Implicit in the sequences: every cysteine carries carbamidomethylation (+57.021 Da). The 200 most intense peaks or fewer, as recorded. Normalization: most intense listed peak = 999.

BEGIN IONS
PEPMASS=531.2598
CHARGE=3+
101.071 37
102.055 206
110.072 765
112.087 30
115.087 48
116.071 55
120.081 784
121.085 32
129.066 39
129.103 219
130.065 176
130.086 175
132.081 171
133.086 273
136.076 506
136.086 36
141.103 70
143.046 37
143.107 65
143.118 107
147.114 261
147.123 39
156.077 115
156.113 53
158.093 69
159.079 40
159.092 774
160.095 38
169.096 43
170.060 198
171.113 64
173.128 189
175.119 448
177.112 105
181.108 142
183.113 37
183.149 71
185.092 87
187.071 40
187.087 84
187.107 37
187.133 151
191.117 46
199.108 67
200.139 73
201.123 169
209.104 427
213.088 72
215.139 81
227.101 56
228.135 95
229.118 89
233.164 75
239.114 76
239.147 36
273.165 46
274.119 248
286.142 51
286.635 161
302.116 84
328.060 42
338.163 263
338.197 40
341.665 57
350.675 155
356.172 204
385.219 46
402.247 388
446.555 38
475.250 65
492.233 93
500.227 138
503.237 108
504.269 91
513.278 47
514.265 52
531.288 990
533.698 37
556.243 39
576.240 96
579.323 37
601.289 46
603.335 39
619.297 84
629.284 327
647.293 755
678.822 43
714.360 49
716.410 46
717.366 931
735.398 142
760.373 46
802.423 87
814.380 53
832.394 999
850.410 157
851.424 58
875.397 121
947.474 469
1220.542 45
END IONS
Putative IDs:
* HAFFSGIDWENIR [firm]
Mods: none | Error: -0.2 ppm | Share of listed intensity explained: 58% | Bonds covered: 8 of 12 | Organism: Danio rerio | Measured neutral mass: 1590.758 Da | Order taken from the database: H1-A2, S5-G6, W9-E10, N11-I12
Annotation: 102.055 [immonium E], 110.072 [immonium H], 112.087 [immonium R-NH3], 120.081 [immonium F], 121.085 [immonium F 13C], 143.118 [internal GI-CO], 158.093 [y1-NH3], 159.092 [immonium W], 160.095 [immonium W 13C], 171.113 [internal GI], 175.119 [y1], 181.108 [a2], 200.139 [internal NI-CO], 201.123 [internal ID-CO], 209.104 [b2], 228.135 [internal NI], 229.118 [internal ID], 274.119 [internal DW-CO], 286.142 [internal GID], 286.635 [b5-H2O++], 302.116 [internal DW], 338.163 [b3-H2O], 350.675 [y5-NH3++], 356.172 [b3], 385.219 [y3-NH3], 402.247 [y3], 503.237 [b4], 513.278 [y4-H2O], 514.265 [y4-NH3], 619.297 [a6], 629.284 [b6-H2O], 647.293 [b6], 717.366 [y5], 760.373 [b7], 814.380 [y6-H2O], 832.394 [y6], 875.397 [b8]

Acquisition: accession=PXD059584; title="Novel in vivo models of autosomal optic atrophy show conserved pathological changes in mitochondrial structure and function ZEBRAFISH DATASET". This one is from Danio rerio. Recorded for this sample: material: larval heads. Enzyme used for proteolysis: trypsin. The measurements were made on Q Exactive. Charge deconvolution was applied to those fragments whose charge was readable.